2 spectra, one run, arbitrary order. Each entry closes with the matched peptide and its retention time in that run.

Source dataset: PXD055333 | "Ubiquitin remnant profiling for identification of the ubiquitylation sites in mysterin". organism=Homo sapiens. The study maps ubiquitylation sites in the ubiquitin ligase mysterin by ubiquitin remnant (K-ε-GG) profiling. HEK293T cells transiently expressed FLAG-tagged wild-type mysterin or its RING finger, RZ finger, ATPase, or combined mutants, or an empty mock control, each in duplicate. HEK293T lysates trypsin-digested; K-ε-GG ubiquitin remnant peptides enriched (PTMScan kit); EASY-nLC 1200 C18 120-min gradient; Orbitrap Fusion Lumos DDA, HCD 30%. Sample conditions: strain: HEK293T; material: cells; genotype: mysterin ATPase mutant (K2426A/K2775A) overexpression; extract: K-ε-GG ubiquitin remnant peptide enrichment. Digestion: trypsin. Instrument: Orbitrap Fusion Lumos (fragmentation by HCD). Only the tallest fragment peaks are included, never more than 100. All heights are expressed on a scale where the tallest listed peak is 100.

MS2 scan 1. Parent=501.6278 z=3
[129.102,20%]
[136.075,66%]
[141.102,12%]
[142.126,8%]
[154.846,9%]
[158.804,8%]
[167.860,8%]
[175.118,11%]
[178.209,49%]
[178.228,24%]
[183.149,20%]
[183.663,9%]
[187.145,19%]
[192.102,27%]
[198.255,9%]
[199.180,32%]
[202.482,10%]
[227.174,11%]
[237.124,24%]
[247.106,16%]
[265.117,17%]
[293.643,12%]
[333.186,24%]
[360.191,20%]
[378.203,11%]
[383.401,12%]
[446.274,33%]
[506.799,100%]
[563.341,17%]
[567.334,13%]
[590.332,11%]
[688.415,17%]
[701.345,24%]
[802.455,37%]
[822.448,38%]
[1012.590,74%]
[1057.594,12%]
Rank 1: YTIIPLNK[+114.0429]ISAR
ID confidence: 99%
Next best: none
Interpreted peaks: 506.799 [y8^2+], 1012.590 [y8], 136.075 [Y immonium], 802.455 [y6], 446.274 [y4], 199.180 [int. II-CO], 333.186 [y3], 237.124 [a2], 360.191 [b3-H2O], 265.117 [b2], 563.341 [y9^2+], 688.415 [y5], 247.106 [b2-H2O], 1057.594 [b8], 227.174 [int. II], 378.203 [b3], 175.118 [y1]
Retention time: 67.6 min

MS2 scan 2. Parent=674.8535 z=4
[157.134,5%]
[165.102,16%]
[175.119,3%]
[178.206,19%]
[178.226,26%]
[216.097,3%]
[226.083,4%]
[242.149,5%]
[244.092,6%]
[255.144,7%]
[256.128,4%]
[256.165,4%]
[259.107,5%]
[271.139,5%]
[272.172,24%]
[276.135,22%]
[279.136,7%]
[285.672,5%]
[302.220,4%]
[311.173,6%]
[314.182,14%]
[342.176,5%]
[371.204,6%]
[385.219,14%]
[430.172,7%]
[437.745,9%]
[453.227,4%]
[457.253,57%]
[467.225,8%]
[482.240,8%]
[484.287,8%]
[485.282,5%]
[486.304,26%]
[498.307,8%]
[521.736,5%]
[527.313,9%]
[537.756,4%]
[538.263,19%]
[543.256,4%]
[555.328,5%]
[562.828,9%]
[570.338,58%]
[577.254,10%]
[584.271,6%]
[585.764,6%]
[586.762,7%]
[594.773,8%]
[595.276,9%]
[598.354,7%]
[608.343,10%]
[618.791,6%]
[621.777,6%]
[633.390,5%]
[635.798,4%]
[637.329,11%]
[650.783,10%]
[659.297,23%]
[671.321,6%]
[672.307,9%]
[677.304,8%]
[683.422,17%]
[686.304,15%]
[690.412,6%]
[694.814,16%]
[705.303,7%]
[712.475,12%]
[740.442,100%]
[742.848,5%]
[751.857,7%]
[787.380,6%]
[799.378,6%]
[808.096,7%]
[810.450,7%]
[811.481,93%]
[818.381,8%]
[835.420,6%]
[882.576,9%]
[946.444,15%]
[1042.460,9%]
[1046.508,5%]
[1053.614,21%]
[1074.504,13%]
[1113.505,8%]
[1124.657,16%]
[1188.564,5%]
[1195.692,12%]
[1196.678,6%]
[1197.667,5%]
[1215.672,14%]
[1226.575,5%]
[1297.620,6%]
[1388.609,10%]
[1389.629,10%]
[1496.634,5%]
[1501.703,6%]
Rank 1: FQEYHIQQNEALAAK[+114.0429]AGLLGQPR
ID confidence: 99%
Next best: none
Interpreted peaks: 740.442 [y7], 811.481 [y8], 570.338 [y5], 457.253 [y4], 272.172 [y2], 659.297 [b10^2+], 276.135 [b2], 1053.614 [y9], 683.422 [y6], 1124.657 [y10], 694.814 [b11^2+], 946.444 [b7], 686.304 [b11-NH3^2+], 385.219 [int. AAK[+114.0429]], 314.182 [int. AK[+114.0429]], 1074.504 [b8], 1195.692 [y11], 650.783 [b10-NH3^2+], 562.828 [y10^2+], 527.313 [y9^2+], 595.276 [b9^2+ M+1], 677.304 [a5], 818.381 [b6], 498.307 [int. LAAK[+114.0429]], 484.287 [int. K[+114.0429]AGL], 594.773 [b9^2+], 255.144 [y2-NH3], 598.354 [y11^2+], 705.303 [b5], 430.172 [int. EYH], 690.412 [y13^2+], 585.764 [b9-H2O^2+], 1501.703 [b12], 244.092 [int. NE], 371.204 [int. K[+114.0429]AG], 1046.508 [a8], 259.107 [b2-NH3], 742.848 [b12-NH3^2+], 285.672 [y5^2+], 242.149 [int. IQ], 226.083 [int. NE-H2O], 537.756 [b8^2+], 543.256 [int. EYHI], 256.165 [int. ALA], 175.119 [y1], 216.097 [int. NE-CO]
Retention time: 69.7 min